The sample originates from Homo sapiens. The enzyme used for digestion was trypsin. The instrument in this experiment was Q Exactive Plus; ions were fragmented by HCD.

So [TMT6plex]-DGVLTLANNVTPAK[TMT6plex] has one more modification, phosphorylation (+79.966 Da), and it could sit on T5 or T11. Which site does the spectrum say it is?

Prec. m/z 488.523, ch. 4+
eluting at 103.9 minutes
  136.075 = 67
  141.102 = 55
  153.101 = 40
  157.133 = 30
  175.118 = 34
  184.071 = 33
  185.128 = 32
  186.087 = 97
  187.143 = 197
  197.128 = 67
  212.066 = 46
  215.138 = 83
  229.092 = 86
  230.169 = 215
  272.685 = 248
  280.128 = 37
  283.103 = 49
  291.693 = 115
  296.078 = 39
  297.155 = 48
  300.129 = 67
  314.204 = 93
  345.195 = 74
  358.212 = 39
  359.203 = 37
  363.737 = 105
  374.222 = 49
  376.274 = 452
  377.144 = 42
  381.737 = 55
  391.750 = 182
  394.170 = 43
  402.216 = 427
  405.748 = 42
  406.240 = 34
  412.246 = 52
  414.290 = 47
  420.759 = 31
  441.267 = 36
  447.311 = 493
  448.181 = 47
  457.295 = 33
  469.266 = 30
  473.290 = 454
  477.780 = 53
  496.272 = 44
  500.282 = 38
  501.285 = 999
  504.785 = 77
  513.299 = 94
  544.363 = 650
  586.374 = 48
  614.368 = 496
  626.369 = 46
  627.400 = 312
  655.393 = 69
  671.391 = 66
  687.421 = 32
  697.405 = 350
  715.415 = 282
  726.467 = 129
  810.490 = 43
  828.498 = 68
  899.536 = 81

T11 fits b5+ at 715.415, b6+ at 828.498 and b7+ at 899.536; the alternative, T5, fails to. So it is T11: [TMT6plex]-DGVLTLANNVT[Phospho]PAK[TMT6plex].

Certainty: high, 99%
Fragment ions:
  501.285 b3+
  544.363 y3+
  614.368 b4+
  447.311 y2+
  473.290 a3+
  376.274 y1+
  402.216 b2+
  697.405 b5-H2O+
  627.400 y4-H3PO4+
  715.415 b5+
  272.685 y3++
  230.169 intact tag
  187.143 internal LT-CO
  726.467 y5-H3PO4+
  363.737 y5-H3PO4++
  186.087 internal AN
  513.299 y8-H3PO4++
  314.204 y4-H3PO4++
  229.092 internal NN
  215.138 internal LT
  899.536 b7+
  345.195 b1+
  828.498 b6+
  197.128 internal LT-H2O
  300.129 internal ANN
  477.780 y7-H3PO4++
  374.222 a2+
  586.374 a4+
  810.490 b6-H2O+
  687.421 a5+
  185.128 internal LA
  420.759 y6-H3PO4++
  157.133 internal LA-CO